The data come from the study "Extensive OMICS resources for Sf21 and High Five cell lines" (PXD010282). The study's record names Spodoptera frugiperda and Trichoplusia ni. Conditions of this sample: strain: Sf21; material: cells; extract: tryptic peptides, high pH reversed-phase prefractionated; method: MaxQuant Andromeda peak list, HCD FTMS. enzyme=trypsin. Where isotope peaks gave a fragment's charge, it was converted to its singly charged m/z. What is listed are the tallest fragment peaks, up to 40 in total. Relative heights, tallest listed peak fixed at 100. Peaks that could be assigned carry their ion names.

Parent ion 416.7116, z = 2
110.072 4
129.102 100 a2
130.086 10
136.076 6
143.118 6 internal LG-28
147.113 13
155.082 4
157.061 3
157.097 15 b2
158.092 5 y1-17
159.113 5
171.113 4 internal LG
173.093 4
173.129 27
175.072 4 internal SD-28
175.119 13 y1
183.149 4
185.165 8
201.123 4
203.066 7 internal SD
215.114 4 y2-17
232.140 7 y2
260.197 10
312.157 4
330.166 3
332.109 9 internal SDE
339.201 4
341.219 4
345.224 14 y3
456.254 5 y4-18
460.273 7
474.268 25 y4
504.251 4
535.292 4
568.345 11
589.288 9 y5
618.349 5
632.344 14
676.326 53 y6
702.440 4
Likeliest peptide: GVSDELGR (confidence 99%)
Chemical formula: C33H57N11O14 | Calculated monoisotopic mass: 831.4086 Da | Precursor error: +0.0 ppm | Explained intensity: 63% | Bonds covered: 6 of 7 | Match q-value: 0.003 | Order not shown by the fragments: G1-V2